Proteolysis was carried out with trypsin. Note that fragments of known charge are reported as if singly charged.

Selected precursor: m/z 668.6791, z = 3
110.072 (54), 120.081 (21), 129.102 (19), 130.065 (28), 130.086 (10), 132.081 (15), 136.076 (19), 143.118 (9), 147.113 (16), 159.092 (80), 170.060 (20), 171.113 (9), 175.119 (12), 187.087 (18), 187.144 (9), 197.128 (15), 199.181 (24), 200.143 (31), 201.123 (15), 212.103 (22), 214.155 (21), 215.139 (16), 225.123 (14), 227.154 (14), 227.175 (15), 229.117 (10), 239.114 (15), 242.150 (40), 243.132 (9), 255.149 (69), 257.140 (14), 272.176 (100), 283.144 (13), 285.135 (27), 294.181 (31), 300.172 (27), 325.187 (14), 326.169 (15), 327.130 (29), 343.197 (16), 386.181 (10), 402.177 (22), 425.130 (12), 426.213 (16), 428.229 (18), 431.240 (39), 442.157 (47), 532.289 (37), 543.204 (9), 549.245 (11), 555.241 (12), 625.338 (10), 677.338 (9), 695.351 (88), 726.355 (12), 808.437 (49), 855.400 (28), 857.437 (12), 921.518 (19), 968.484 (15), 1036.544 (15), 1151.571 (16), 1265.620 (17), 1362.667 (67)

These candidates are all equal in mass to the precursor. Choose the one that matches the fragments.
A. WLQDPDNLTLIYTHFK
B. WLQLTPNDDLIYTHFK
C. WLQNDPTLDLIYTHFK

B, namely WLQLTPNDDLIYTHFK.

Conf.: confident
Annotated peaks: a2 272.176; y5 695.351; imm. W 159.092; y11 1362.667; imm. H 110.072; y6 808.437; int(PNDD) 442.157; int(LQ) 242.150; y3 431.240; y4 532.289; y2 294.181; int(PND) 327.130; int(HF) 285.135; b2 300.172; int(LI-CO) 199.181; int(PN) 212.103; int(YTH) 402.177; imm. F 120.081; int(LQ-CO) 214.155; y1-H2O 129.102; imm. Y 136.076; y7 921.518; b3 428.229; y10 1265.620; y9 1151.571; y1 147.113; int(LT) 215.139; int(QLT) 343.197; y8 1036.544; int(DL-CO) 201.123; int(TH) 239.114; int(LT-H2O) 197.128; b8 968.484; int(LI) 227.175; int(HF-CO) 257.140; int(QLT-H2O) 325.187; int(PNDDL) 555.241; int(YTHF) 549.245; y1-NH3 130.086; int(THF) 386.181; b5-NH3 625.338; int(DL) 229.117; int(LT-CO) 187.144; y5-H2O 677.338